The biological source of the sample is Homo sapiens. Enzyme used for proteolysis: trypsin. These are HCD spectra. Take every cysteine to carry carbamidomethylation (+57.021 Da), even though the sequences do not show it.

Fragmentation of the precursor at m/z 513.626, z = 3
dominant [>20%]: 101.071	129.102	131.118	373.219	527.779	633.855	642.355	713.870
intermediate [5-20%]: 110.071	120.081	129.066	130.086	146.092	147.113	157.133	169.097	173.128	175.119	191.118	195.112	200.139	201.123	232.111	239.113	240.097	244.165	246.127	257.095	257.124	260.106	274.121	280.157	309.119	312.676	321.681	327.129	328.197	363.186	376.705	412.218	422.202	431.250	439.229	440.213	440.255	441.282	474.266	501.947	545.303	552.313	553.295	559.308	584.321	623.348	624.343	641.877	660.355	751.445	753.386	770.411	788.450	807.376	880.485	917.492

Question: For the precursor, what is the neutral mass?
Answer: The calculation (m/z − 1.00728) × 3 returns 1537.856 Da.

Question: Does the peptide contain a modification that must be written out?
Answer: No, none.

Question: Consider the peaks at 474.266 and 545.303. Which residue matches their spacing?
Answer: The gap equals 71.037 and corresponds to alanine (A), which has a residue mass of 71.037.

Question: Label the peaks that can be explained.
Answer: y1 = 175.119; y3 = 373.219; y4 = 474.266; y5 = 545.303; y6 = 642.355; y6++ = 321.681; y7 = 770.411; y12++ = 641.877; b2 = 257.124; y6-H2O++ = 312.676; y7-NH3 = 753.386; y7-H2O++ = 376.705; b2-H2O = 239.113; b2-NH3 = 240.097; b3-NH3 = 327.129; b4-H2O = 439.229; b4-NH3 = 440.213; b5-H2O = 552.313; b5-NH3 = 553.295; b6-H2O = 623.348; b7-H2O = 751.445; b8-NH3 = 880.485; b8-H2O++ = 440.255; a1 = 101.071; int PA = 169.097; int SL-CO = 173.128; int AK = 200.139; int SL = 201.123; int AKQ = 328.197; int LAKQ = 441.282

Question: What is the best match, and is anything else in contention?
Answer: QQSLLAKQPATPTR - 99%

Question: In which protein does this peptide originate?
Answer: Cytoplasmic dynein 1 light intermediate chain 2 (DYNC1LI2, O43237), residues 366 to 379.

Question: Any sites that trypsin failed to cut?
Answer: Yes: after K7 (1 in all).

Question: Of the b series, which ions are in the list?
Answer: b2.

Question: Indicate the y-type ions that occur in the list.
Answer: y1, y3, y4, y5, y6, y7 and y12.